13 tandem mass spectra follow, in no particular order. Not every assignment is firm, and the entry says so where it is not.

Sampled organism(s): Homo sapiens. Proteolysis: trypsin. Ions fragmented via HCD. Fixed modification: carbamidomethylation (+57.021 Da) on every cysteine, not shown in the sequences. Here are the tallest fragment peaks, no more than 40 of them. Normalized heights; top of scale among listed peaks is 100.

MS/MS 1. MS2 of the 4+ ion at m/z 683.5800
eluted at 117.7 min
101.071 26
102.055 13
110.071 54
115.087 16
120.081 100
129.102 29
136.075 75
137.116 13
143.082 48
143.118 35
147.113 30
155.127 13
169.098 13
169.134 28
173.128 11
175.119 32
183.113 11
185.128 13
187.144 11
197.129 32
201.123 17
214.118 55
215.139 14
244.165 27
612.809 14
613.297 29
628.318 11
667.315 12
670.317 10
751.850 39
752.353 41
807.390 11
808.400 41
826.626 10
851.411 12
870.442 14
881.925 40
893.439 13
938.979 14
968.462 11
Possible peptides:
- QEELNNQLFLYDTHQNLRN(deam)ANR, probability 30%
- QEELNNQLFLYDTHQN(deam)LRNANR, probability 20%
- QEELNNQLFLYDTHQNLRNAN(deam)R, probability 20%
- QEELNNQLFLYDTHQ(deam)NLRNANR, probability 20%
Organism: Homo sapiens
Fragment assignments, taking the likeliest candidate:
101.071 26 "a1"
102.055 13 "imm(E)"
110.071 54 "imm(H)"
115.087 16 "?"
120.081 100 "imm(F)"
129.102 29 "?"
136.075 75 "imm(Y)"
137.116 13 "?"
143.082 48 "?"
143.118 35 "?"
147.113 30 "?"
155.127 13 "?"
169.098 13 "?"
169.134 28 "?"
173.128 11 "?"
175.119 32 "y1"
183.113 11 "?"
185.128 13 "?"
187.144 11 "?"
197.129 32 "?"
201.123 17 "?"
214.118 55 "?"
215.139 14 "?"
244.165 27 "?"
612.809 14 "y10 2+"
613.297 29 "?"
628.318 11 "?"
667.315 12 "?"
670.317 10 "y11 2+"
751.850 39 "y12 2+"
752.353 41 "y12 2+ 13C"
807.390 11 "?"
808.400 41 "y13 2+"
826.626 10 "?"
851.411 12 "?"
870.442 14 "?"
881.925 40 "y14 2+"
893.439 13 "?"
938.979 14 "?"
968.462 11 "?"

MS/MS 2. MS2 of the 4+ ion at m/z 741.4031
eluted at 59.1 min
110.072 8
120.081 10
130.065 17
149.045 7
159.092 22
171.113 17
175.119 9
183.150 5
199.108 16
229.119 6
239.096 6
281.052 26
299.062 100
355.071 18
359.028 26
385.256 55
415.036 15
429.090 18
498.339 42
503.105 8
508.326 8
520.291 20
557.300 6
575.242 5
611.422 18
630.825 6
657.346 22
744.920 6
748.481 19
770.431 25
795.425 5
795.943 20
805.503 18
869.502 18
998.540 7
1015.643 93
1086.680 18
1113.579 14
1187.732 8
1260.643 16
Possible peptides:
- PTAIHHIVEDFLTDWTAPIGHILPLR, probability 99%
Chemical formula: C139H212N36O36; Precursor error: -1.1 ppm; Matched intensity: 64%; Backbone bonds with an ion: 18 of 25; Organism: Homo sapiens
Fragment assignments:
110.072 8 "imm(H)"
120.081 10 "imm(F)"
130.065 17 "?"
149.045 7 "?"
159.092 22 "imm(W)"
171.113 17 "a2"
175.119 9 "y1"
183.150 5 "?"
199.108 16 "b2"
229.119 6 "internal-VE"
239.096 6 "?"
281.052 26 "?"
299.062 100 "?"
355.071 18 "?"
359.028 26 "?"
385.256 55 "y3"
415.036 15 "?"
429.090 18 "?"
498.339 42 "y4"
503.105 8 "?"
508.326 8 "y9 2+"
520.291 20 "b5"
557.300 6 "?"
575.242 5 "?"
611.422 18 "y5"
630.825 6 "b11 2+"
657.346 22 "b6"
744.920 6 "y13 2+"
748.481 19 "y6"
770.431 25 "b7"
795.425 5 "?"
795.943 20 "?"
805.503 18 "y7"
869.502 18 "b8"
998.540 7 "b9"
1015.643 93 "y9"
1086.680 18 "y10"
1113.579 14 "b10"
1187.732 8 "y11"
1260.643 16 "b11"

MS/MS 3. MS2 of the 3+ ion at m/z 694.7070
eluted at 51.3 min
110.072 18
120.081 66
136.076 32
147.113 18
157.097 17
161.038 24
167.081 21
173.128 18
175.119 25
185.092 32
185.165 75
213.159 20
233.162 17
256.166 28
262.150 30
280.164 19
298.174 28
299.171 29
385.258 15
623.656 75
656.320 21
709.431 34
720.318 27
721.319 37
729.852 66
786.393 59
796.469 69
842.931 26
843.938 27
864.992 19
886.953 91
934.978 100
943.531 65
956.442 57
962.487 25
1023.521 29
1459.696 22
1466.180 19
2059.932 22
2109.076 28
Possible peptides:
- IVPSLLFNLQHVEEAESR isolated at M+1, probability 90%
Chemical formula: C93H149N25O29; Matched intensity: 57%; Backbone bonds with an ion: 9 of 17; Organism: Homo sapiens
Fragment assignments:
110.072 18 "imm(H)"
120.081 66 "imm(F)"
136.076 32 "?"
147.113 18 "?"
157.097 17 "internal-PS-CO"
161.038 24 "?"
167.081 21 "internal-PS-H2O"
173.128 18 "?"
175.119 25 "y1"
185.092 32 "internal-PS"
185.165 75 "a2"
213.159 20 "b2"
233.162 17 "?"
256.166 28 "?"
262.150 30 "y2"
280.164 19 "internal-PSL-H2O"
298.174 28 "internal-PSL"
299.171 29 "?"
385.258 15 "?"
623.656 75 "y16 3+"
656.320 21 "y11 2+"
709.431 34 "?"
720.318 27 "y6"
721.319 37 "y6 13C"
729.852 66 "y12 2+"
786.393 59 "y13 2+"
796.469 69 "?"
842.931 26 "y14 2+"
843.938 27 "?"
864.992 19 "?"
886.953 91 "?"
934.978 100 "y16 2+"
943.531 65 "?"
956.442 57 "y8"
962.487 25 "?"
1023.521 29 "?"
1459.696 22 "?"
1466.180 19 "?"
2059.932 22 "?"
2109.076 28 "?"

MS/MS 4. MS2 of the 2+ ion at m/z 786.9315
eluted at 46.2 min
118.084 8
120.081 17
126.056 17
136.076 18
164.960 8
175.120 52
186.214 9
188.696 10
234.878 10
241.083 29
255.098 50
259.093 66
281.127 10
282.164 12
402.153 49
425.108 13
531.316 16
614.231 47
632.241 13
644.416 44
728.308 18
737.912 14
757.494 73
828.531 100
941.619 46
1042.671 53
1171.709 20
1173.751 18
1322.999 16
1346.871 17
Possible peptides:
- (carb)-TEQETLALLEVKR, probability 90%
Chemical formula: C67H117N19O24; Precursor error: -2.2 ppm; Matched intensity: 48%; Backbone bonds with an ion: 8 of 12; Organism: Homo sapiens
Fragment assignments:
118.084 8 "?"
120.081 17 "?"
126.056 17 "?"
136.076 18 "?"
164.960 8 "?"
175.120 52 "y1"
186.214 9 "?"
188.696 10 "?"
234.878 10 "?"
241.083 29 "?"
255.098 50 "?"
259.093 66 "?"
281.127 10 "?"
282.164 12 "?"
402.153 49 "?"
425.108 13 "?"
531.316 16 "y4"
614.231 47 "?"
632.241 13 "?"
644.416 44 "y5"
728.308 18 "b6-NH3"
737.912 14 "?"
757.494 73 "y6"
828.531 100 "y7"
941.619 46 "y8"
1042.671 53 "y9"
1171.709 20 "y10"
1173.751 18 "?"
1322.999 16 "?"
1346.871 17 "?"

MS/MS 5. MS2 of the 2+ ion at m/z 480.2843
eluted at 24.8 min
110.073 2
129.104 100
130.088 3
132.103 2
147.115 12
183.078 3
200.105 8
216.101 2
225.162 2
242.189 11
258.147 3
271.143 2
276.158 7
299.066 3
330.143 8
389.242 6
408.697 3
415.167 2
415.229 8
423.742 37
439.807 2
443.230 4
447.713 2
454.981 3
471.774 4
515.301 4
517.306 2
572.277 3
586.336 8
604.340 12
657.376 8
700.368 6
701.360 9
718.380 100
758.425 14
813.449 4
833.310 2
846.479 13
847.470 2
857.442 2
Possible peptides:
- LKNSQLEK, probability 99%
Chemical formula: C41H74N12O14; Precursor error: +9.7 ppm; Matched intensity: 82%; Backbone bonds with an ion: 7 of 7; Organism: Homo sapiens
Fragment assignments:
110.073 2 "?"
129.104 100 "y1-H2O"
130.088 3 "y1-NH3"
132.103 2 "?"
147.115 12 "y1"
183.078 3 "?"
200.105 8 "?"
216.101 2 "internal-SQ"
225.162 2 "b2-NH3"
242.189 11 "b2"
258.147 3 "y2-H2O"
271.143 2 "?"
276.158 7 "y2"
299.066 3 "?"
330.143 8 "internal-NSQ"
389.242 6 "y3"
408.697 3 "?"
415.167 2 "?"
415.229 8 "y7-NH3 2+"
423.742 37 "y7 2+"
439.807 2 "?"
443.230 4 "internal-NSQL"
447.713 2 "?"
454.981 3 "?"
471.774 4 "p-NH3 2+"
515.301 4 "?"
517.306 2 "y4"
572.277 3 "?"
586.336 8 "?"
604.340 12 "y5"
657.376 8 "?"
700.368 6 "y6-H2O"
701.360 9 "y6-NH3"
718.380 100 "y6"
758.425 14 "?"
813.449 4 "b7"
833.310 2 "?"
846.479 13 "y7"
847.470 2 "?"
857.442 2 "?"

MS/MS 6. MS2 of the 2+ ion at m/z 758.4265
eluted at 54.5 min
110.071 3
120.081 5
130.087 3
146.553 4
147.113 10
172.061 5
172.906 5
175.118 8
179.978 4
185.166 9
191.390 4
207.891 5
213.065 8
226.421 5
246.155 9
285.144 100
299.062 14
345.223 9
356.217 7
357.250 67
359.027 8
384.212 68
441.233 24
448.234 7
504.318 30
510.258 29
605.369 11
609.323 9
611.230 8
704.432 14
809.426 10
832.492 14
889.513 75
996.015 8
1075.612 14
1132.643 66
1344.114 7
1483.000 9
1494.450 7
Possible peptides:
- (ac)-ELVGSVGGAVTFPLK, probability 99%
Chemical formula: C70H114N16O21; Precursor error: +2.6 ppm; Matched intensity: 78%; Backbone bonds with an ion: 11 of 14; Organism: Homo sapiens
Fragment assignments:
110.071 3 "?"
120.081 5 "imm(F)"
130.087 3 "y1-NH3"
146.553 4 "?"
147.113 10 "y1"
172.061 5 "b1"
172.906 5 "?"
175.118 8 "?"
179.978 4 "?"
185.166 9 "?"
191.390 4 "?"
207.891 5 "?"
213.065 8 "?"
226.421 5 "?"
246.155 9 "?"
285.144 100 "b2"
299.062 14 "?"
345.223 9 "?"
356.217 7 "a3"
357.250 67 "y3"
359.027 8 "?"
384.212 68 "b3"
441.233 24 "b4"
448.234 7 "?"
504.318 30 "y4"
510.258 29 "b5-H2O"
605.369 11 "y5"
609.323 9 "b6-H2O"
611.230 8 "?"
704.432 14 "y6"
809.426 10 "?"
832.492 14 "y8"
889.513 75 "y9"
996.015 8 "?"
1075.612 14 "y11"
1132.643 66 "y12"
1344.114 7 "?"
1483.000 9 "?"
1494.450 7 "?"

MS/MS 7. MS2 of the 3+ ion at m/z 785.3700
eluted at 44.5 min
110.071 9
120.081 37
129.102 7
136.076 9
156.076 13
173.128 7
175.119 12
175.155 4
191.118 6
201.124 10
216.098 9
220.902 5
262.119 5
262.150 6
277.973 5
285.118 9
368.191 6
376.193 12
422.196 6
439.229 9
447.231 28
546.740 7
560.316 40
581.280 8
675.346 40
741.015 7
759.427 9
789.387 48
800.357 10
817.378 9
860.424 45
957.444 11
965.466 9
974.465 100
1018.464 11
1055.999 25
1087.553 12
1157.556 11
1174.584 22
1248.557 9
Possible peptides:
- VGPNATYNFSQ(deam)SLNANDLANSR, probability 55%
- VGPNATYN(deam)FSQSLNANDLANSR, probability 35%
- VGPNATYNFSQSLNANDLANSR isolated at M+1, probability 10%
Organism: Homo sapiens
Fragment assignments, taking the likeliest candidate:
110.071 9 "?"
120.081 37 "imm(F)"
129.102 7 "a2"
136.076 9 "imm(Y)"
156.076 13 "?"
173.128 7 "internal-SL-CO"
175.119 12 "y1"
175.155 4 "?"
191.118 6 "?"
201.124 10 "internal-SL"
216.098 9 "?"
220.902 5 "?"
262.119 5 "internal-NF"
262.150 6 "y2"
277.973 5 "?"
285.118 9 "?"
368.191 6 "b4"
376.193 12 "y3"
422.196 6 "b5-NH3"
439.229 9 "b5"
447.231 28 "y4"
546.740 7 "?"
560.316 40 "y5"
581.280 8 "?"
675.346 40 "y6"
741.015 7 "?"
759.427 9 "?"
789.387 48 "y7"
800.357 10 "b8-NH3"
817.378 9 "b8"
860.424 45 "y8"
957.444 11 "y9-NH3"
965.466 9 "?"
974.465 100 "y9"
1018.464 11 "?"
1055.999 25 "?"
1087.553 12 "y10"
1157.556 11 "y11-NH3"
1174.584 22 "y11"
1248.557 9 "?"

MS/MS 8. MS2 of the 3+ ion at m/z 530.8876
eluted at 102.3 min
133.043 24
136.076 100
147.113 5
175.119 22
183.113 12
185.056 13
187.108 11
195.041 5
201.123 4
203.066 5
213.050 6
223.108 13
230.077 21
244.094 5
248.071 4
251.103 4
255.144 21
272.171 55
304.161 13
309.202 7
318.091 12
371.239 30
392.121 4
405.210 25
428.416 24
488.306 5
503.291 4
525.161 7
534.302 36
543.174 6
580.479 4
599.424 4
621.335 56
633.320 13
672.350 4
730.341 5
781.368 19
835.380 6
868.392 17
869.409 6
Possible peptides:
- DNGN(deam)GTYSCSYVPR, probability 95%
Chemical formula: C65H95N19O26S; Precursor error: -0.4 ppm; Matched intensity: 67%; Backbone bonds with an ion: 8 of 13; Organism: Homo sapiens
Fragment assignments:
133.043 24 "imm(C(cam))"
136.076 100 "imm(Y)"
147.113 5 "?"
175.119 22 "y1"
183.113 12 "?"
185.056 13 "?"
187.108 11 "?"
195.041 5 "?"
201.123 4 "?"
203.066 5 "?"
213.050 6 "b2-NH3"
223.108 13 "internal-YS-CO"
230.077 21 "b2"
244.094 5 "?"
248.071 4 "internal-SC"
251.103 4 "internal-YS"
255.144 21 "y2-NH3"
272.171 55 "y2"
304.161 13 "?"
309.202 7 "?"
318.091 12 "?"
371.239 30 "y3"
392.121 4 "?"
405.210 25 "?"
428.416 24 "?"
488.306 5 "?"
503.291 4 "?"
525.161 7 "?"
534.302 36 "y4"
543.174 6 "?"
580.479 4 "?"
599.424 4 "?"
621.335 56 "y5"
633.320 13 "?"
672.350 4 "?"
730.341 5 "?"
781.368 19 "y6"
835.380 6 "?"
868.392 17 "y7"
869.409 6 "?"

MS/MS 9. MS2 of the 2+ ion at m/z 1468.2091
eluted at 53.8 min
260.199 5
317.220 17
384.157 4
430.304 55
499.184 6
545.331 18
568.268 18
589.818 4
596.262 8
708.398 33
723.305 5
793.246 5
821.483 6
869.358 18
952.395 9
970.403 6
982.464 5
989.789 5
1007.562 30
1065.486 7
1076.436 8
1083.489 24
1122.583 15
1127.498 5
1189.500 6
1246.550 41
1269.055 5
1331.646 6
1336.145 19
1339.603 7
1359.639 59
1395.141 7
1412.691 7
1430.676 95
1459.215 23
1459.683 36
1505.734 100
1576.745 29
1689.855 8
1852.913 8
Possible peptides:
- YTHGHGSETLYLAPGGGDDWIYDLGIK, probability 99%
Chemical formula: C134H191N33O42; Precursor error: +7.2 ppm; Matched intensity: 91%; Backbone bonds with an ion: 17 of 26; Organism: Homo sapiens
Fragment assignments:
260.199 5 "y2"
317.220 17 "y3"
384.157 4 "?"
430.304 55 "y4"
499.184 6 "internal-PGGGDD"
545.331 18 "y5"
568.268 18 "a5"
589.818 4 "?"
596.262 8 "b5"
708.398 33 "y6"
723.305 5 "?"
793.246 5 "?"
821.483 6 "y7"
869.358 18 "b8"
952.395 9 "b9-H2O"
970.403 6 "b9"
982.464 5 "?"
989.789 5 "?"
1007.562 30 "y8"
1065.486 7 "b10-H2O"
1076.436 8 "?"
1083.489 24 "b10"
1122.583 15 "y9"
1127.498 5 "?"
1189.500 6 "?"
1246.550 41 "b11"
1269.055 5 "?"
1331.646 6 "a12"
1336.145 19 "y25 2+"
1339.603 7 "?"
1359.639 59 "b12"
1395.141 7 "b26 2+"
1412.691 7 "?"
1430.676 95 "b13"
1459.215 23 "p-H2O 2+"
1459.683 36 "p-NH3 2+"
1505.734 100 "y14"
1576.745 29 "y15"
1689.855 8 "y16"
1852.913 8 "y17"

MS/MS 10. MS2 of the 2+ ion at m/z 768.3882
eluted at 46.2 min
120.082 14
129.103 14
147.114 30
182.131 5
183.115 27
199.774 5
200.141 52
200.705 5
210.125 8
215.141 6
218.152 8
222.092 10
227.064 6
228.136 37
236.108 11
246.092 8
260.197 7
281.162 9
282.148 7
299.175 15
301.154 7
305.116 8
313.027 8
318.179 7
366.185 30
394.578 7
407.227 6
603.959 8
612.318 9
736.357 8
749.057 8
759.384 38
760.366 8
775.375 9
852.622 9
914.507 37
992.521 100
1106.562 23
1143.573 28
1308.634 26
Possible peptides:
- NN(deam)TVNTMRLWSAK, probability 65%
- N(deam)NTVNTMRLWSAK, probability 20%
Organism: Homo sapiens
Fragment assignments, taking the likeliest candidate:
120.082 14 "?"
129.103 14 "y1-H2O"
147.114 30 "y1"
182.131 5 "?"
183.115 27 "?"
199.774 5 "?"
200.141 52 "y2-H2O"
200.705 5 "?"
210.125 8 "?"
215.141 6 "?"
218.152 8 "y2"
222.092 10 "?"
227.064 6 "?"
228.136 37 "?"
236.108 11 "?"
246.092 8 "?"
260.197 7 "?"
281.162 9 "?"
282.148 7 "?"
299.175 15 "?"
301.154 7 "?"
305.116 8 "?"
313.027 8 "?"
318.179 7 "?"
366.185 30 "?"
394.578 7 "?"
407.227 6 "?"
603.959 8 "?"
612.318 9 "?"
736.357 8 "?"
749.057 8 "?"
759.384 38 "p-H2O 2+"
760.366 8 "?"
775.375 9 "?"
852.622 9 "?"
914.507 37 "?"
992.521 100 "y8"
1106.562 23 "y9"
1143.573 28 "?"
1308.634 26 "?"

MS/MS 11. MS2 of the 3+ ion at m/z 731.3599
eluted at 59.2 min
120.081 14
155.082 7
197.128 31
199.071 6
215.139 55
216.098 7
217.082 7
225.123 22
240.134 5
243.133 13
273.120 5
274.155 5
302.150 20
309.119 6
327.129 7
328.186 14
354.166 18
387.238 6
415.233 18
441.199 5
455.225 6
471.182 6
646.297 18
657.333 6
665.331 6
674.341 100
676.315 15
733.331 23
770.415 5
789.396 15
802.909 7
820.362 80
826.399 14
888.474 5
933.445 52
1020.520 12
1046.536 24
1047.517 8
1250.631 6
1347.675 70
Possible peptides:
- EIESQGSIPGFLISSGMSSHK isolated at M+1, probability 90%
Chemical formula: C94H151N25O33S; Matched intensity: 80%; Backbone bonds with an ion: 9 of 20; Organism: Homo sapiens
Fragment assignments:
120.081 14 "imm(F)"
155.082 7 "internal-PG"
197.128 31 "?"
199.071 6 "internal-ES-H2O"
215.139 55 "a2"
216.098 7 "internal-SQ"
217.082 7 "internal-ES"
225.123 22 "b2-H2O"
240.134 5 "?"
243.133 13 "b2"
273.120 5 "internal-SQG"
274.155 5 "?"
302.150 20 "internal-PGF"
309.119 6 "?"
327.129 7 "?"
328.186 14 "?"
354.166 18 "b3-H2O"
387.238 6 "?"
415.233 18 "internal-IPGF"
441.199 5 "b4-H2O"
455.225 6 "?"
471.182 6 "?"
646.297 18 "y6"
657.333 6 "?"
665.331 6 "y13-H2O 2+"
674.341 100 "y13 2+"
676.315 15 "?"
733.331 23 "y7"
770.415 5 "?"
789.396 15 "?"
802.909 7 "y16 2+"
820.362 80 "y8"
826.399 14 "b8-H2O"
888.474 5 "?"
933.445 52 "y9"
1020.520 12 "?"
1046.536 24 "y10"
1047.517 8 "?"
1250.631 6 "y12"
1347.675 70 "y13"

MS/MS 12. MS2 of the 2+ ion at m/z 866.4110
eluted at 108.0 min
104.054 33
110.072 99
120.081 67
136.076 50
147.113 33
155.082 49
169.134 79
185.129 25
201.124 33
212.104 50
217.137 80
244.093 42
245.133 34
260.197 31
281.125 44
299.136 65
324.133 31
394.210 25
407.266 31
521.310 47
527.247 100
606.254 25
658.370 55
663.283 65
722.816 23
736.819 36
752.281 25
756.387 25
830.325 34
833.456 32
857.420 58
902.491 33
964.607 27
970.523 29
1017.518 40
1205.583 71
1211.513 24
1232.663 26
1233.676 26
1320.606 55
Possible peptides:
- PGGSLDGMDMLHNFLK, probability 99%
Chemical formula: C75H118N20O23S2; Precursor error: -2.6 ppm; Matched intensity: 74%; Backbone bonds with an ion: 12 of 15; Organism: Homo sapiens
Fragment assignments:
104.054 33 "imm(M)"
110.072 99 "imm(H)"
120.081 67 "imm(F)"
136.076 50 "?"
147.113 33 "y1"
155.082 49 "b2"
169.134 79 "?"
185.129 25 "?"
201.124 33 "internal-SL"
212.104 50 "b3"
217.137 80 "internal-ML-CO"
244.093 42 "?"
245.133 34 "internal-ML"
260.197 31 "y2"
281.125 44 "b4-H2O"
299.136 65 "b4"
324.133 31 "?"
394.210 25 "b5-H2O"
407.266 31 "y3"
521.310 47 "y4"
527.247 100 "b6"
606.254 25 "?"
658.370 55 "y5"
663.283 65 "b13 2+"
722.816 23 "?"
736.819 36 "b14 2+"
752.281 25 "?"
756.387 25 "?"
830.325 34 "b9"
833.456 32 "?"
857.420 58 "p-H2O 2+"
902.491 33 "y7"
964.607 27 "?"
970.523 29 "?"
1017.518 40 "y8"
1205.583 71 "y10"
1211.513 24 "b12"
1232.663 26 "?"
1233.676 26 "?"
1320.606 55 "y11"

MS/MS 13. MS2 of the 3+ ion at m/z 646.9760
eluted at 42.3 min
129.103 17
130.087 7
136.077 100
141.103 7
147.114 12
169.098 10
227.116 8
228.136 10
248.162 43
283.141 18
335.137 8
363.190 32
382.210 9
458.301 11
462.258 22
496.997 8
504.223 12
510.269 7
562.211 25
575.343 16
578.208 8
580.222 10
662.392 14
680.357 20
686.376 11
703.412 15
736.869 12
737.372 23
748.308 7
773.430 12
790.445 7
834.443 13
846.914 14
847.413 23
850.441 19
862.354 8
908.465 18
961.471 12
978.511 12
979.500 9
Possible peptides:
- GGYGGGMPANVQM(ox)QLVDTK, probability 99%
Chemical formula: C81H131N23O28S2; Precursor error: +4.5 ppm; Matched intensity: 68%; Backbone bonds with an ion: 10 of 18; Organism: Homo sapiens
Fragment assignments:
129.103 17 "y1-H2O"
130.087 7 "y1-NH3"
136.077 100 "imm(Y)"
141.103 7 "internal-PA-CO"
147.114 12 "y1"
169.098 10 "internal-PA"
227.116 8 "?"
228.136 10 "internal-VQ"
248.162 43 "y2"
283.141 18 "internal-PAN"
335.137 8 "b4"
363.190 32 "y3"
382.210 9 "internal-PANV"
458.301 11 "?"
462.258 22 "y4"
496.997 8 "?"
504.223 12 "?"
510.269 7 "internal-PANVQ"
562.211 25 "b7-H2O"
575.343 16 "y5"
578.208 8 "?"
580.222 10 "b7"
662.392 14 "?"
680.357 20 "y12 2+"
686.376 11 "y6-NH3"
703.412 15 "?"
736.869 12 "y13-H2O 2+"
737.372 23 "?"
748.308 7 "b9"
773.430 12 "?"
790.445 7 "?"
834.443 13 "?"
846.914 14 "?"
847.413 23 "?"
850.441 19 "y7"
862.354 8 "b10"
908.465 18 "?"
961.471 12 "y8-NH3"
978.511 12 "?"
979.500 9 "?"